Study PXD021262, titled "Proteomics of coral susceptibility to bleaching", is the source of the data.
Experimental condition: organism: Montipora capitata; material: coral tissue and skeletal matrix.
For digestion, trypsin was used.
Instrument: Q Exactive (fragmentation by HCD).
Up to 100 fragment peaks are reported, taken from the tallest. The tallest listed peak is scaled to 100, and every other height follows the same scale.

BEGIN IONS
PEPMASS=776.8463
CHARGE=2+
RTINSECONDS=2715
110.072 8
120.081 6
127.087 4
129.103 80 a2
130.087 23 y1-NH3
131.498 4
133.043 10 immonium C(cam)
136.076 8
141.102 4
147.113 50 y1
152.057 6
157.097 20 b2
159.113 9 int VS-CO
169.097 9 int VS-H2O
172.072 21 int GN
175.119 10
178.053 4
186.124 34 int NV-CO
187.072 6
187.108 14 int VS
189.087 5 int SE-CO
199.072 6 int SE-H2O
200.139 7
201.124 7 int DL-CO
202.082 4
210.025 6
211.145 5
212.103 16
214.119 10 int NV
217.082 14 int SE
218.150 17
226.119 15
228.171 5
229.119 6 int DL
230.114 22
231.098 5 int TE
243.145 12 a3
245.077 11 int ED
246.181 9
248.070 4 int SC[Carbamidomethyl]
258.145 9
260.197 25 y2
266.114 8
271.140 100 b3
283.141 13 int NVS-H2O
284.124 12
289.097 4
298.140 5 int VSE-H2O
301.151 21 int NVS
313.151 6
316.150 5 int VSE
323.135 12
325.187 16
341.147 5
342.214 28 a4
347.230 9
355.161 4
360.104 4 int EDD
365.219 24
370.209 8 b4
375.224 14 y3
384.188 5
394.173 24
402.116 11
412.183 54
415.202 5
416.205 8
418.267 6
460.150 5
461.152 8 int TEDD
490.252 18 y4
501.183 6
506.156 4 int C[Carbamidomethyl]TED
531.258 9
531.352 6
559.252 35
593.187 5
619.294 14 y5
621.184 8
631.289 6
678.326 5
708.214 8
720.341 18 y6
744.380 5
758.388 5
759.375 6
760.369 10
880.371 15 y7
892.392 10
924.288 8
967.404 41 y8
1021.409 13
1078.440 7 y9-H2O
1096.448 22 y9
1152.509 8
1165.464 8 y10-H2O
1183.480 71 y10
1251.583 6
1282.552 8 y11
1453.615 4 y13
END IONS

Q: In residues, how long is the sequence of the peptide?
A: 14 residues long.

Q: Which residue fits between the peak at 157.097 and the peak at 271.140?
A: Measured gap 114.043 versus residue mass 114.043: a match to asparagine (N).

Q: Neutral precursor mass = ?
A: Applying (m/z − 1.00728) × 2 yields 1551.678 Da.

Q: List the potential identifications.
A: VGNVSESC[Carbamidomethyl]TEDDLK
Chance of being right: 0.99